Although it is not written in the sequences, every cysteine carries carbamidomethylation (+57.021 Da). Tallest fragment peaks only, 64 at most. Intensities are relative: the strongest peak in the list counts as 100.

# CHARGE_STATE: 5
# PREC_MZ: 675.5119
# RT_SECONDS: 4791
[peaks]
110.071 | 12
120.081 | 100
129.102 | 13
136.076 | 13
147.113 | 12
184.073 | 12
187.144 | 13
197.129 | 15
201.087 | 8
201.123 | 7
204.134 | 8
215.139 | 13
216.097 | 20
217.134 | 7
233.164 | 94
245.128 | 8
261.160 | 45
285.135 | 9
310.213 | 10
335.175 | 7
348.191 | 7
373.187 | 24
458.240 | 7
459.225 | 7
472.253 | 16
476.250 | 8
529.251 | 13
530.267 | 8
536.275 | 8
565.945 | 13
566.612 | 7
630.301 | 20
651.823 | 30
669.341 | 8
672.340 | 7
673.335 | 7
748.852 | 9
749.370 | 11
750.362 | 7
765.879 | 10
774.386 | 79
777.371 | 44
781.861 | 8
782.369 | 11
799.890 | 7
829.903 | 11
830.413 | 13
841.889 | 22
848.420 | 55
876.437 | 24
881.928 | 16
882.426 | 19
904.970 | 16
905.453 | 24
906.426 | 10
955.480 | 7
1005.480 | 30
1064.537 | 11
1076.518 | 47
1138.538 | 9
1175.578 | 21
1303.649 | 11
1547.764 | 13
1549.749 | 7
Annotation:
m/z 147.113: y1 +K
m/z 777.371: y7
m/z 906.426: y8 +E
m/z 748.852: y13++
m/z 841.889: y15++ +GE
m/z 651.823: b11++
m/z 781.861: b13++ +ME
m/z 129.102: y1-H2O
m/z 110.071: H immonium
m/z 120.081: F immonium
m/z 136.076: Y immonium
m/z 782.369: b13++ isotope
Leading candidate: RAFVHWYVGEGMEEGEFSEAREDMAALEK, probable, 90%
Elemental formula: C148H217N39O48S2
Theoretical neutral mass: 3372.5180 Da
Precursor mass error: +1.5 ppm
Intensity explained: 24%
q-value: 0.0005
Another precursor seems to contribute: FLSQPFQVAEVFTGHMGK [z=3] - y2 204.134, b2 261.160, y3 335.175, b3 348.191, b4 476.250, y6 630.301, y8 876.437, y9 1005.480, y10 1076.518, y12 1303.649, y14 1547.764

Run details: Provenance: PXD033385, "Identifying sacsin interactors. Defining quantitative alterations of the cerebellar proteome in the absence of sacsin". Organisms in this study: Homo sapiens and Mus musculus. Sample details: strain: C57BL/6; material: cerebellum; genotype: Sacs knockout; extract: whole tissue lysate (8 M urea); method: Orbitrap Exploris 480. Proteins were cut into peptides with trypsin. The technique used to fragment the peptides was HCD.